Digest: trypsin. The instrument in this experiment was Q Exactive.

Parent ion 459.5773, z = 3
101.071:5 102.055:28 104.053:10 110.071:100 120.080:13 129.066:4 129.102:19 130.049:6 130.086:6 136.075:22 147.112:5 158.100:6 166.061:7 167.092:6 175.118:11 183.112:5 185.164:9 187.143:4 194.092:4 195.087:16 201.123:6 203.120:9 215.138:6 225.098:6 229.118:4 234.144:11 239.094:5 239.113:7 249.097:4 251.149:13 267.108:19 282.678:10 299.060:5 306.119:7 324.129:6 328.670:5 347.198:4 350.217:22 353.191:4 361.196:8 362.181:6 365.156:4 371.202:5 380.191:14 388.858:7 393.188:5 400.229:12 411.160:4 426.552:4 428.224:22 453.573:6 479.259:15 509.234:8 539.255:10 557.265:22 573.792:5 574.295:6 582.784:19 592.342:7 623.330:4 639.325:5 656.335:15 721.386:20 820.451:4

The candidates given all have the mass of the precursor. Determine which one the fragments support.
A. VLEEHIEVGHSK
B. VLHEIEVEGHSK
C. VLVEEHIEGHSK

VLHEIEVEGHSK, labeled B.

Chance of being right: 0.99
Ion assignments: 102.055 E immonium; 110.071 H immonium; 129.102 y1-H2O; 130.086 y1-NH3; 147.112 y1; 167.092 internal-GH-CO; 185.164 a2; 195.087 internal-GH; 201.123 internal-EV-CO; 225.098 internal-HS; 229.118 internal-EV; 234.144 y2; 239.113 internal-HE-CO; 249.097 internal-HE-H2O; 251.149 internal-LH; 267.108 internal-HE; 306.119 internal-EGH-H2O; 324.129 internal-EGH; 328.670 y6²⁺; 350.217 b3; 353.191 y3-H2O; 361.196 b6²⁺; 362.181 internal-LHE-H2O; 371.202 y3; 380.191 internal-LHE; 388.858 y10³⁺; 393.188 y7²⁺; 411.160 internal-EGHS; 426.552 y11³⁺; 428.224 y4; 453.573 parent-H2O³⁺; 479.259 b4; 509.234 internal-HEIE; 539.255 y5-H2O; 557.265 y5; 582.784 y10²⁺; 592.342 b5; 639.325 y11²⁺; 656.335 y6; 721.386 b6; 820.451 b7